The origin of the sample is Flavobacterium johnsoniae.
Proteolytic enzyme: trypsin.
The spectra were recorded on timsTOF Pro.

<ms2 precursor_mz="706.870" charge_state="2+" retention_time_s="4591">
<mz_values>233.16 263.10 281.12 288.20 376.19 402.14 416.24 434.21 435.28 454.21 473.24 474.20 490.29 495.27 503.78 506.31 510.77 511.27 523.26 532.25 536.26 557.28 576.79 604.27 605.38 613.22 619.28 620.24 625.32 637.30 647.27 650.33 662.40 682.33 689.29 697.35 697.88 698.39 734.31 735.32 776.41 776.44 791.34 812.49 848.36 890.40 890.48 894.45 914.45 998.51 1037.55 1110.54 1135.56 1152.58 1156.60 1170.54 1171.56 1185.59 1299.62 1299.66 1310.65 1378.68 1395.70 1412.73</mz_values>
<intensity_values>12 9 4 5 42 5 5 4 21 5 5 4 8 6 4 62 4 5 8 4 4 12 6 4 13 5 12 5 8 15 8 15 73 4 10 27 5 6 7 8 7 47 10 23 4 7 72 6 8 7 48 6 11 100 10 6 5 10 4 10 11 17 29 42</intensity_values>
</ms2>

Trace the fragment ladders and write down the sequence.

Neutral precursor mass: 1411.725 Da, from m/z 706.870 at charge 2+.

The y series goes from the C-terminus, and its starting value is water plus a proton (19.018):
y2 288.20: +269.18 = a gap (could be L/I + R, in either order)
y3 435.28: +147.08 = F
y4 506.31: +71.03 = A
y5 605.38: +99.07 = V
y6 662.40: +57.02 = G
y7 776.44: +114.04 = N
y8 890.48: +114.04 = N
y9 1037.55: +147.07 = F
y10 1152.58: +115.03 = D
y11 1299.66: +147.08 = F
Step from the last y ion to MH+: 113.07 = L/I

Reading the b ions from the N-terminus, with a proton (1.007) as the start:
b 376.19: +375.18 = a gap, not read here
b 523.26: +147.07 = F
b 637.30: +114.04 = N

These singly charged ions give only part of the sequence: LFDFNNGVAF<269.18>. Leu and Ile weigh the same, so both are written L.

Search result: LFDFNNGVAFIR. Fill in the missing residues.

IR weighs 269.185, for the gap of 269.18.
The peptide's calculated mass is 1411.725 Da.

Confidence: 0.99
What each peak is: 233.16: a2, 263.10: internal FD, 288.20: y2, 376.19: b3, 435.28: y3, 506.31: y4, 510.77: y9-17^2, 511.27: y9-17^2+i, 523.26: b4, 576.79: y10^2, 605.38: y5, 637.30: b5, 650.33: y11^2, 662.40: y6, 734.31: b6-17, 776.44: y7, 791.34: b7-17, 890.40: b8-17, 890.48: y8, 1037.55: y9, 1135.56: y10-17, 1152.58: y10, 1299.66: y11, 1412.73: p